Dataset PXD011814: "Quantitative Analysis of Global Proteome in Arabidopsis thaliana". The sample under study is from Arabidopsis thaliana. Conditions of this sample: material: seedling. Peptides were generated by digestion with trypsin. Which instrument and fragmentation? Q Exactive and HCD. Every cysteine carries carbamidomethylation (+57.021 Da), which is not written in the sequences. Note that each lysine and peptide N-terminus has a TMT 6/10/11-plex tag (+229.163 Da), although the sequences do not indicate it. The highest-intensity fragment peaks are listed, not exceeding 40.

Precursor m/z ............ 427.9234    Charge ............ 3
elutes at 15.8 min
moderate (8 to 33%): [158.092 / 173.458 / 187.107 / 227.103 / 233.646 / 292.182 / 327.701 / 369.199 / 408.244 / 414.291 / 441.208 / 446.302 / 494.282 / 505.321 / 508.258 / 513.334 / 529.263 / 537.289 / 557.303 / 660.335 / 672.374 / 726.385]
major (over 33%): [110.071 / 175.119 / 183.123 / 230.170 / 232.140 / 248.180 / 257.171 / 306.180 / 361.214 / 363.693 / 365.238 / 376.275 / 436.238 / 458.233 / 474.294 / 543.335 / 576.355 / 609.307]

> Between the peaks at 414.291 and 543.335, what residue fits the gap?
The step is 129.044; glutamate (E) has residue mass 129.043 and matches it.

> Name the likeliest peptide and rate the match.
ALEEPHK
Estimated confidence: fairly high

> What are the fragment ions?
110.071 -> Imm-H, 230.170 -> tag ion, 257.171 -> y2^2, 361.214 -> y4-18^2, 376.275 -> y1, 414.291 -> b2, 513.334 -> y2, 543.335 -> b3, 672.374 -> b4

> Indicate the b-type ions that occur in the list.
b2, b3 and b4.

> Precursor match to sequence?
From the calculated m/z, 427.9238, an error of -0.8 ppm follows.